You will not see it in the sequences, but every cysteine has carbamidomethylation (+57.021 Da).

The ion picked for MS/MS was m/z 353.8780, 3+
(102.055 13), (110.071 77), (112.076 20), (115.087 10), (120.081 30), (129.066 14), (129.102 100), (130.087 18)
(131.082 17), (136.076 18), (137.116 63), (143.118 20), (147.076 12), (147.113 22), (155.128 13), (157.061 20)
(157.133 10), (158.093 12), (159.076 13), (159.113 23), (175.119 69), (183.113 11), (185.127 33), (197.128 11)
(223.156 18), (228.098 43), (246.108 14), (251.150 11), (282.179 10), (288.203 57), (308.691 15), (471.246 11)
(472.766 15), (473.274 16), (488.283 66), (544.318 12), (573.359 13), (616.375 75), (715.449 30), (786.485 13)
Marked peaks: 175.119 -> y1 | 288.203 -> y2 | 488.283 -> y4 | 616.375 -> y5 | 308.691 -> y5^2 | 715.449 -> y6 | 786.485 -> y7 | 158.093 -> y1-NH3 | 159.113 -> a2 | 228.098 -> SSA-H2O internal | 246.108 -> SSA internal | 102.055 -> immonium E
Proposed sequence: VSSAVKAELR (high)
Theoretical neutral mass: 1058.6084 Da | Share of listed intensity explained: 40% | Bonds covered: 6 of 9 | From protein: Serine/threonine-protein phosphatase 2A 65 kDa regulatory subunit A alpha isoform (PPP2R1A, P30153) | Location: 158-167 | Precursor neutral mass: 1058.612 Da

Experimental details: The sample was obtained from Homo sapiens. Experimental condition: material: breast tumour tissue (FFPE) spiked with super-SILAC mix. The digestion used trypsin. The spectra were recorded with HCD fragmentation.